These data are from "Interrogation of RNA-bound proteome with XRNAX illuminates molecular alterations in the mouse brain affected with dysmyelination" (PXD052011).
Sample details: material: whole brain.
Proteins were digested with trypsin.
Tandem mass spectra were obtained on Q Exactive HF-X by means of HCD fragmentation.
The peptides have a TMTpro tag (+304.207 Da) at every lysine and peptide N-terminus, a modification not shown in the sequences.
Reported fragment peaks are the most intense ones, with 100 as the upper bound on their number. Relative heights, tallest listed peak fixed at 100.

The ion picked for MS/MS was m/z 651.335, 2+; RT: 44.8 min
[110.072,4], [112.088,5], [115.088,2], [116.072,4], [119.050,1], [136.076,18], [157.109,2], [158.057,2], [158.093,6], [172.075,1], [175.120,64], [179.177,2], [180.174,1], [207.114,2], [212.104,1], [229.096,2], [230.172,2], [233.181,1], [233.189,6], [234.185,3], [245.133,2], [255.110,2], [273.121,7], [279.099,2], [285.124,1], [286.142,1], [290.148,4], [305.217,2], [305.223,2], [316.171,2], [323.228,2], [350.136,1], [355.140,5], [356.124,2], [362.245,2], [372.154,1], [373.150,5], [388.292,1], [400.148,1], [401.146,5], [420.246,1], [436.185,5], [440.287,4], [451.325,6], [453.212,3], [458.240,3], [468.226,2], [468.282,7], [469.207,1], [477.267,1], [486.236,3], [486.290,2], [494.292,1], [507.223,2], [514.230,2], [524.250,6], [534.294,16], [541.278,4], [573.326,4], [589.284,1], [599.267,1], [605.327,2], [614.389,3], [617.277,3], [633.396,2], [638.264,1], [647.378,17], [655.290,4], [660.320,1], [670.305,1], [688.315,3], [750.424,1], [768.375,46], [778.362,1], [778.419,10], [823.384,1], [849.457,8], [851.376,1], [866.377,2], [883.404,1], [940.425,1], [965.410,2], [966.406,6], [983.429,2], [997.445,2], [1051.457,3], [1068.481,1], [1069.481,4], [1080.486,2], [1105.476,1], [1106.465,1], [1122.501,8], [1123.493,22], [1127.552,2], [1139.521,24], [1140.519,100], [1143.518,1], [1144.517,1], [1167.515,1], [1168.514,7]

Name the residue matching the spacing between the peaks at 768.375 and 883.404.
The peaks are 115.029 apart, matching aspartate (D) with residue mass 115.027.

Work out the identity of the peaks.
175.120 is y1, 290.148 is y2, 453.212 is y3, 524.250 is y4, 655.290 is y5, 768.375 is y6, 883.404 is y7, 940.425 is y8, 647.378 is b4, 778.419 is b5, 849.457 is b6, 1127.552 is b8, 157.109 is y1-H2O, 158.093 is y1-NH3, 273.121 is y2-NH3, 436.185 is y3-NH3, 507.223 is y4-NH3, 638.264 is y5-NH3, 866.377 is y7-NH3, 750.424 is a5, 245.133 is internal LM, 279.099 is internal YD, 286.142 is internal GDL, 316.171 is internal LMA, 350.136 is internal AYD, 112.088 is R-NH3 immonium, 136.076 is Y immonium, 305.217 is intact tag

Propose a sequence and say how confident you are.
- GGDLMAYDR: 99%

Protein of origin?
Heterogeneous nuclear ribonucleoprotein K (Hnrnpk, P61979), residues 317 to 325.